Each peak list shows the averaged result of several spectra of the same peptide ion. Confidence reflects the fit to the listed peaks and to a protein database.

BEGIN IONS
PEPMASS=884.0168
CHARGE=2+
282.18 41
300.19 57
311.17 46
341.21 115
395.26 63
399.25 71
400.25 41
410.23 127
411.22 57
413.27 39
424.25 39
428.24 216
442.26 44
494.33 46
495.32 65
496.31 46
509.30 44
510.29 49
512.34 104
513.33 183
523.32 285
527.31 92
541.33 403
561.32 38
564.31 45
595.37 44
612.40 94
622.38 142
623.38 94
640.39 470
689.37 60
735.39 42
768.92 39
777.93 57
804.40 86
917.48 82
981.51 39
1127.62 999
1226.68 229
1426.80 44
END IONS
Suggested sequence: VLQSLVPILDQSVVEK
Confidence: confident
PTMs: none
Molecular formula: C80H139N19O25
Share of listed intensity explained: 83%
Bond coverage: 9 of 15
Annotated peaks: internal SLV-H2O at 282.18, internal SLV at 300.19, b3 at 341.21, a4 at 400.25, b4-H2O at 410.23, b4-NH3 at 411.22, b4 at 428.24, internal LQSL at 442.26, a5 at 513.33, b5-H2O at 523.32, b5 at 541.33, y5 at 561.32, y10 2+ at 564.31, a6 at 612.40, b6-H2O at 622.38, b6-H2O isotope at 623.38, b6 at 640.39, y6 at 689.37, y14-H2O 2+ at 768.92, y14 2+ at 777.93, y7 at 804.40, y8 at 917.48, y10 at 1127.62, y11 at 1226.68, y13 at 1426.80

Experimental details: The sample analysed here came from Zea mays. Fragment ions were generated by CID.